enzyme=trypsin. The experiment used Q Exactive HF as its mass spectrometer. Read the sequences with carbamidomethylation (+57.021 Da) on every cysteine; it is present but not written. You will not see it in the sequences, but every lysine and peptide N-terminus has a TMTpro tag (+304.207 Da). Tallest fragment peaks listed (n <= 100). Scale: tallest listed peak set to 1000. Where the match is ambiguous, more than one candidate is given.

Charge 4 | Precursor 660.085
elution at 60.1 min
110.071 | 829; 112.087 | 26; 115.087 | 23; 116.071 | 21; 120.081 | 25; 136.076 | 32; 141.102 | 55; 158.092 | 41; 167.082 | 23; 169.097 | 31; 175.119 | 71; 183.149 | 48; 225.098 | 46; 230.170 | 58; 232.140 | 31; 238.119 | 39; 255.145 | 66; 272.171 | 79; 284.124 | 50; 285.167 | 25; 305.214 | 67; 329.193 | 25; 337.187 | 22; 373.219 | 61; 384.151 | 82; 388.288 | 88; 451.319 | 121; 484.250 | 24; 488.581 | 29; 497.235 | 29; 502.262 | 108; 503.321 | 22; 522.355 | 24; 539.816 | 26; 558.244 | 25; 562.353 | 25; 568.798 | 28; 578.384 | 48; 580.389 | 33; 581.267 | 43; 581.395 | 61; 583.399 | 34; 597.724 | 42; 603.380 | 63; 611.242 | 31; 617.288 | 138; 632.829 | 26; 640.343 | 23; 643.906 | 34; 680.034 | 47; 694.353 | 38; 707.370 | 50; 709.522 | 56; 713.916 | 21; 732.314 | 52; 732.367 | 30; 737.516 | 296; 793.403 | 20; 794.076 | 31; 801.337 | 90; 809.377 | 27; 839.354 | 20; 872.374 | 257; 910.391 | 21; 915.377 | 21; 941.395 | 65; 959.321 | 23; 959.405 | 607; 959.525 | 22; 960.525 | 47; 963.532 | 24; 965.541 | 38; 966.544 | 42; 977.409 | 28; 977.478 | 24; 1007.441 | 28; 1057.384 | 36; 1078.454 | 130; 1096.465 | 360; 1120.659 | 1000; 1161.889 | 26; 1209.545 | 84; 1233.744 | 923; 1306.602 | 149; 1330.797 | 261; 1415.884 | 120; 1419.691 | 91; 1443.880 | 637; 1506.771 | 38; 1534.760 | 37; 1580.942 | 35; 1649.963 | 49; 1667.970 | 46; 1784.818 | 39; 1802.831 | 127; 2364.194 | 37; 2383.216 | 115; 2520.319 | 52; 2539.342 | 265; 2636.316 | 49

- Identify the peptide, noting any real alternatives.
  KPGGGDLPLHSAS(+79.97)DDETPR
Estimated confidence: near certain, 99%

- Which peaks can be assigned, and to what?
  b6+ = 1120.659 | b7+ = 1233.744 | imm(H) = 110.071 | b9+ = 1443.880 | y9-H3PO4+ = 959.405 | y10-H3PO4+ = 1096.465 | b1+ = 737.516 | b8+ = 1330.797 | y8-H3PO4+ = 872.374 | y12-H3PO4+ = 1306.602 | y5+ = 617.288 | y18-H3PO4+ = 1802.831 | a9+ = 1415.884 | y4+ = 502.262 | y13-H3PO4+ = 1419.691 | y7-H3PO4+ = 801.337 | y11-H3PO4+ = 1209.545 | int PGGGD = 384.151 | y2+ = 272.171 | y1+ = 175.119 | intact tag = 305.214 | y2-NH3+ = 255.145 | y3+ = 373.219 | a1+ = 709.522 | y6+ = 732.314 | b11-H2O+ = 1649.963 | int HS = 225.098 | b11+ = 1667.970 | y10++ = 597.724 | y1-NH3+ = 158.092 | y9+ = 1057.384 | b10+ = 1580.942 | int PGGGDL = 497.235 | imm(R-NH3) = 112.087 | y4-H2O+ = 484.250 | b5++ = 503.321

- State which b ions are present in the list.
  b1, b5, b6, b7, b8, b9, b10 and b11.